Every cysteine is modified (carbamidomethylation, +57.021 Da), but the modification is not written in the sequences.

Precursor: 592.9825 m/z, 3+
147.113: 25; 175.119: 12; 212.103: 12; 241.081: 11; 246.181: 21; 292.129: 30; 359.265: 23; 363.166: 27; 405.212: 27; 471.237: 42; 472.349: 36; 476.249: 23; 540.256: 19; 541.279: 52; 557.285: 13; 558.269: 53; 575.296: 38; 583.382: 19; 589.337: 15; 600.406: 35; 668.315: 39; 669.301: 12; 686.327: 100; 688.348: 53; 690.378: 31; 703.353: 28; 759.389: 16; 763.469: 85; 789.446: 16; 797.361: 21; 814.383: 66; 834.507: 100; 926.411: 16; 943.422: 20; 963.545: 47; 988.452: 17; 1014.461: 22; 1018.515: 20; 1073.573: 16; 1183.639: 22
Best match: KPNMSQQEAYQLLVK, 99%
PTMs: none
Molecular formula: C78H129N21O24S
Error: +0.9 ppm
Explained intensity: 71%
Backbone bonds with an ion: 11 of 14
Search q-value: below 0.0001
Protein match: Proteasome subunit beta (g.25337, A0A1B6GG72)
Location: 199-213
Precursor neutral mass: 1775.926 Da
Matched peaks: 147.113 is y1 | 246.181 is y2 | 359.265 is y3 | 472.349 is y4 | 600.406 is y5 | 763.469 is y6 | 834.507 is y7 | 963.545 is y8 | 471.237 is b4 | 558.269 is b5 | 686.327 is b6 | 814.383 is b7 | 943.422 is b8 | 1014.461 is b9 | 583.382 is y5-NH3 | 540.256 is b5-H2O | 668.315 is b6-H2O | 669.301 is b6-NH3 | 797.361 is b7-NH3 | 212.103 is internal PN | 292.129 is internal YQ | 363.166 is internal AYQ | 405.212 is internal YQL | 476.249 is internal AYQL
Further peaks fit a co-eluting peptide: KLGDIYVNDAFGTAHR, 3+, precursor 592.97. Ions: 175.119 is y1 | 541.279 is y5 | 688.348 is y6 | 690.378 is b6 | 759.389 is y7 | 789.446 is b7 | 988.452 is y9 | 1018.515 is b9

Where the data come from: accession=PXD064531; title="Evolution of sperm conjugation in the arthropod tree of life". Experimental condition: organism: Cuerna striata; material: spermatostyles (pooled from several males); extract: SDS-PAGE gel slice, in-gel tryptic digest; fraction: gel slice 4. The proteins underwent trypsin digestion. Tandem mass spectra were obtained on Orbitrap Fusion Lumos.